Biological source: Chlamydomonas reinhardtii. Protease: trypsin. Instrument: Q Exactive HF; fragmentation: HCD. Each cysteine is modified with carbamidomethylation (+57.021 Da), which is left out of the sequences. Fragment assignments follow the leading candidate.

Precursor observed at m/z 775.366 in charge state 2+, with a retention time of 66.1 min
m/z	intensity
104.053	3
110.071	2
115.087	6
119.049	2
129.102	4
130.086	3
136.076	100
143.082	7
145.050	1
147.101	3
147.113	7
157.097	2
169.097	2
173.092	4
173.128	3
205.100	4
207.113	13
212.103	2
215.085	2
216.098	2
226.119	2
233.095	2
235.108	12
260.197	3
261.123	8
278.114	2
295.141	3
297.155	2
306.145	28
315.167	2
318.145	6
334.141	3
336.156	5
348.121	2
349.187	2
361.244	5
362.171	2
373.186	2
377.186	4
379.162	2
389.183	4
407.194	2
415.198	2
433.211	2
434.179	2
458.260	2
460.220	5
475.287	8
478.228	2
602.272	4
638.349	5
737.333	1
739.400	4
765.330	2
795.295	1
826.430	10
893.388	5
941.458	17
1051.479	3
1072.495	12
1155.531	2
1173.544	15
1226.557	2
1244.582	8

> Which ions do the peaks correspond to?
m/z 147.113: y1 +K
m/z 260.197: y2 +L
m/z 361.244: y3 +T
m/z 475.287: y4 +N
m/z 638.349: y5 +Y
m/z 739.400: y6 +T
m/z 826.430: y7 +S
m/z 941.458: y8 +D
m/z 1072.495: y9 +M
m/z 1173.544: y10 +T
m/z 1244.582: y11 +A
m/z 143.082: b2 +AA
m/z 306.145: b3 +Y
m/z 377.186: b4 +A
m/z 478.228: b5 +T
m/z 129.102: y1-H2O
m/z 130.086: y1-NH3
m/z 458.260: y4-NH3
m/z 1155.531: y10-H2O
m/z 460.220: b5-H2O
m/z 115.087: a2
m/z 349.187: a4
m/z 173.092: internal AT
m/z 205.100: internal TM-CO
m/z 207.113: internal AY-CO
m/z 215.085: internal TM-H2O
m/z 216.098: internal NT
m/z 233.095: internal TM
m/z 235.108: internal AY
m/z 278.114: internal YN
m/z 318.145: internal YAT-H2O
m/z 336.156: internal YAT
m/z 348.121: internal TMD
m/z 379.162: internal TYN
m/z 407.194: internal AYAT
m/z 104.053: M immonium
m/z 136.076: Y immonium

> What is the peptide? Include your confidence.
AAYATMDSTYNTLK
Estimated probability: 0.99